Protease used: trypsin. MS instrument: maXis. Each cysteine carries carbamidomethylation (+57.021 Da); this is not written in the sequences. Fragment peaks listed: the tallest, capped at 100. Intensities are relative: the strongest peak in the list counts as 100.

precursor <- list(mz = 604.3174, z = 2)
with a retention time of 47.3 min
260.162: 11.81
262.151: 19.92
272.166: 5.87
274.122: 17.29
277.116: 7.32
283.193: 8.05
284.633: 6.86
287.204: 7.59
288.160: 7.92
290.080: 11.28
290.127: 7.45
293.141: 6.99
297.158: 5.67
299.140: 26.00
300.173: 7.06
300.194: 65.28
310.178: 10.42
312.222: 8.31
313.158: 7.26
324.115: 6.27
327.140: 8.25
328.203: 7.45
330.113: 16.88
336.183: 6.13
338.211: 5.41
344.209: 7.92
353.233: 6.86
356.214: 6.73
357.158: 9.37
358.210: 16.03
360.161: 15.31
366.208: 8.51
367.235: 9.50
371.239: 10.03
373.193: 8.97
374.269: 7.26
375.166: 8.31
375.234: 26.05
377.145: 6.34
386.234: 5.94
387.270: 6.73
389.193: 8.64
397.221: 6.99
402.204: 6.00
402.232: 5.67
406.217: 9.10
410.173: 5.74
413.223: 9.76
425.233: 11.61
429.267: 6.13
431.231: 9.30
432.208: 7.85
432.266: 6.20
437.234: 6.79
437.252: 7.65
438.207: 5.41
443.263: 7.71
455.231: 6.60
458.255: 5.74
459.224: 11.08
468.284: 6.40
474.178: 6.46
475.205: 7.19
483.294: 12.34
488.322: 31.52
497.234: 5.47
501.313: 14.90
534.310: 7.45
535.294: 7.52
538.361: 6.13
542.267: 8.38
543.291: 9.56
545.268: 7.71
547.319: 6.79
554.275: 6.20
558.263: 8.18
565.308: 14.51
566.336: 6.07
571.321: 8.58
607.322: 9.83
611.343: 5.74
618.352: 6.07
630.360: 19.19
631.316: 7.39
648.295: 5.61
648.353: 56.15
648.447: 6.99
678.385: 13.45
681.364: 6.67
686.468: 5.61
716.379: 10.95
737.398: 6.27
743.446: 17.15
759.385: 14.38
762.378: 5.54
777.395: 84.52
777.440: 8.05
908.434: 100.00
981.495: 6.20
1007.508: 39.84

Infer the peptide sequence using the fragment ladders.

Precursor m/z = 604.3174, charge = 2+, neutral mass = 1206.620 Da.

y ladder (C-terminus first), start = water + proton (19.018):
y2 262.151: +243.133 = possibly D + K, or R + S
y3 375.234: +113.083 = L/I
y4 488.322: +113.088 = L/I
y5 648.353: +160.031 = C(+57.02)
y6 777.395: +129.042 = E
y7 908.434: +131.039 = M
y8 1007.508: +99.074 = V
Beyond the last y ion, up to the whole peptide (MH+): 200.12 = possibly L/I + S, or T + V

The b ladder begins at 1.007 (a proton) and is read from the N-terminus:
b 300.194: +299.187 = a stretch that the mass alone does not identify
b 431.231: +131.037 = M

So far the sequence reads <200.12>VMECLL<243.133>, with masses in place of the unread parts. L is written for L/I.

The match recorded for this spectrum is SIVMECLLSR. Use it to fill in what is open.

Gap 200.12 -> SI (200.116)
Gap 243.133 -> SR (243.133)
Whole peptide: calculated 1206.610 Da, measured 1206.620.

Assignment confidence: 99%
Peaks accounted for:
* 908.434 = y7
* 777.395 = y6
* 300.194 = b3
* 648.353 = y5
* 1007.508 = y8
* 488.322 = y4
* 375.234 = y3
* 262.151 = y2
* 274.122 = CL internal
* 358.210 = y3-NH3
* 360.161 = VME internal
* 759.385 = y6-H2O
* 290.080 = EC internal
* 413.223 = b4-H2O
* 431.231 = b4
* 389.193 = y6++
* 542.267 = b5-H2O
* 631.316 = y5-NH3